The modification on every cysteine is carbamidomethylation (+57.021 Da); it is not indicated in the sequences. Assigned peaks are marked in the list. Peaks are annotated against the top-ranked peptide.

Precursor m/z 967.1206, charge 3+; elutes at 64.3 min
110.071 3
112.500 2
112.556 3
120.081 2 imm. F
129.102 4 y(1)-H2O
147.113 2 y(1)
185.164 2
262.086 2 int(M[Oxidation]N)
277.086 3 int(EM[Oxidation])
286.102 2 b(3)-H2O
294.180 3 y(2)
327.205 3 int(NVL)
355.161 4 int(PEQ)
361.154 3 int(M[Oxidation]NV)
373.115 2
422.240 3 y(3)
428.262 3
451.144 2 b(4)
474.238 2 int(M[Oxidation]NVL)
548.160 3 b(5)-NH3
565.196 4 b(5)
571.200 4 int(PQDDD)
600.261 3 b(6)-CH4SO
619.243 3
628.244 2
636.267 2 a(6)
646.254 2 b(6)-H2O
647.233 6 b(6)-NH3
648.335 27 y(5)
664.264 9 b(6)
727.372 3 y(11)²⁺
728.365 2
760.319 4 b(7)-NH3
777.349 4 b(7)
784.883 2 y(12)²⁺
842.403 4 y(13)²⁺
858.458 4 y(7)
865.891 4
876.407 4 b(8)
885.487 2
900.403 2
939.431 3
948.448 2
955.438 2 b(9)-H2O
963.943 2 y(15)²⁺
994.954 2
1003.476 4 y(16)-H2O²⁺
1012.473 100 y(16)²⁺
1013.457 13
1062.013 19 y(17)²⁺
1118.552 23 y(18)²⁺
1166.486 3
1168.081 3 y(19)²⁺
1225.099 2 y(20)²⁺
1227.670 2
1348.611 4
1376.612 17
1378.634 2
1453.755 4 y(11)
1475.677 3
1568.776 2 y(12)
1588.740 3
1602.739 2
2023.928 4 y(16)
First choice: SSEM[Oxidation]NVLVPQDDDYREFPIPEQFK
Probability correct: 99%
Molecular formula: C128H191N31O44S; Matched intensity: 76%; Backbone bonds with an ion: 14 of 23; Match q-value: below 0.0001; Source protein: Adenylyl cyclase-associated protein 2 (Cap2, Q9CYT6); Position in protein: 436-459; Residues whose order the peaks leave open: S1-M4, Q10-D11, Y14-F17, P18-I19, P20-E21

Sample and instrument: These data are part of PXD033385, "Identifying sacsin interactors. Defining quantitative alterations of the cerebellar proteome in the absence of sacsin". The study's record names Homo sapiens and Mus musculus. Recorded for this sample: strain: C57BL/6; material: cerebellum; genotype: Sacs knockout; extract: whole tissue lysate (8 M urea); method: Orbitrap Exploris 480. Peptides were generated by digestion with trypsin. The fragmentation method was HCD.